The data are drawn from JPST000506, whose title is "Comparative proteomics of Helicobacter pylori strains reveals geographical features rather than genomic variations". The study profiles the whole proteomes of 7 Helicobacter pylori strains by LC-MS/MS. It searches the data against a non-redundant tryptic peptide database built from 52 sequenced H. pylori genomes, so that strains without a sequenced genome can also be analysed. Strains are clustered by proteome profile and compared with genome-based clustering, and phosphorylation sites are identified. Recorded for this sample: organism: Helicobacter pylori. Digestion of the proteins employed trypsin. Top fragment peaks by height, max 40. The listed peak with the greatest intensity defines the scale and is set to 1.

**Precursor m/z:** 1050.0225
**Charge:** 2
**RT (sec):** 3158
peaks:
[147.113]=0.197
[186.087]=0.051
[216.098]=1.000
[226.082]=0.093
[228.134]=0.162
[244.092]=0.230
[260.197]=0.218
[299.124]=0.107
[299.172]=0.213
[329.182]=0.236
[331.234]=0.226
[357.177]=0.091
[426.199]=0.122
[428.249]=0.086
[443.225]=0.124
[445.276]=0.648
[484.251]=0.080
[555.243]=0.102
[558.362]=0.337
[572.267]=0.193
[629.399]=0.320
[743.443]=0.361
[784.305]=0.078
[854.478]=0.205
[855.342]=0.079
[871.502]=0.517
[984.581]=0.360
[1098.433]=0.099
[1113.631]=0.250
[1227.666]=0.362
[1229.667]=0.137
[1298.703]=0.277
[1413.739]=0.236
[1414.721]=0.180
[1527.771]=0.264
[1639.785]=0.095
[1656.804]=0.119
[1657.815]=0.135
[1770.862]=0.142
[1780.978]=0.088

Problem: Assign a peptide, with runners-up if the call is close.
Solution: TNLNENDANEIQNAINALK
ID confidence: high, 99%
Alternative assignments: none found

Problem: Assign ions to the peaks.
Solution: b2 = 216.098, y4 = 445.276, y8 = 871.502, y11 = 1227.666, y7 = 743.443, y9 = 984.581, y5 = 558.362, y6 = 629.399, y12 = 1298.703, y14 = 1527.771, y10 = 1113.631, y13 = 1413.739, b3 = 329.182, internal-NE = 244.092, y3 = 331.234, y2 = 260.197, internal-NAI = 299.172, y8-NH3 = 854.478, y1 = 147.113, b5 = 572.267, internal-NL = 228.134, y16 = 1770.862, y15 13C = 1657.815, b4 = 443.225, b4-NH3 = 426.199, y15 = 1656.804, b5-NH3 = 555.243, b10-NH3 = 1098.433, y15-NH3 = 1639.785, internal-NE-H2O = 226.082, internal-LNE = 357.177, y4-NH3 = 428.249, b8-NH3 = 855.342, b7-NH3 = 784.305, internal-AN = 186.087